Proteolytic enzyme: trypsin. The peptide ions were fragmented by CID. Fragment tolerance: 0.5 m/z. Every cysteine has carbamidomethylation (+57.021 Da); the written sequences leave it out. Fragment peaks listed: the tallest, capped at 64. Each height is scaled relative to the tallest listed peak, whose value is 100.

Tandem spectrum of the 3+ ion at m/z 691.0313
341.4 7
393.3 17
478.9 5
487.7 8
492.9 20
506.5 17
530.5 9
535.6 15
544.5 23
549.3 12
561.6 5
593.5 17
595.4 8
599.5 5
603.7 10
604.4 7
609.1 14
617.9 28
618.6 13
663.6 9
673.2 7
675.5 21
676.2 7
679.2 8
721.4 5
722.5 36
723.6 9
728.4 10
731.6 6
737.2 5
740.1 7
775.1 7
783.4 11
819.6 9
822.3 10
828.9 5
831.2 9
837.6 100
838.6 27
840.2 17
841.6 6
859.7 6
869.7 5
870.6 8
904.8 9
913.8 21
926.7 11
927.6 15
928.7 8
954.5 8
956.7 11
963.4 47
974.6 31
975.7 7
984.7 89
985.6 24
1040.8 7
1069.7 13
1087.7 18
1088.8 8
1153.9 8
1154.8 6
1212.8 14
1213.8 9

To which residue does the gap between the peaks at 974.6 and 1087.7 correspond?
Observed difference: 113.1. Matching residue: leucine or isoleucine (L/I). Residue mass: 113.1.

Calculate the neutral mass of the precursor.
M = (m/z − 1.00728) × 3 = 2070.072 Da.

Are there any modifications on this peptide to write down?
No, nothing to report.

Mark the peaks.
393.3: y3
478.9: b8-H2O(2+)
492.9: y8(2+)
506.5: y4
535.6: b9-H2O(2+)
544.5: b9(2+)
549.3: y9(2+)
593.5: y5
599.5: b5
609.1: b10-H2O(2+)
617.9: b10(2+)
663.6: y11(2+)
675.5: b11(2+)
722.5: y6
723.6: y6 isotope
737.2: y12(2+)
740.1: b12(2+)
783.4: b13(2+)
819.6: y7-H2O
831.2: b14-H2O(2+)
837.6: y7
838.6: y7 isotope
840.2: b14(2+)
841.6: b7-H2O
859.7: b7
904.8: b15-H2O(2+)
913.8: b15(2+)
963.4: b16(2+)
974.6: b8
975.7: b8 isotope
984.7: y8
985.6: y8 isotope
1069.7: b9-H2O
1087.7: b9
1088.8: b9 isotope
1212.8: y10
1213.8: y10 isotope

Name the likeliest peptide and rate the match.
1. EKVNQFLDLFDESLFVK: 0.99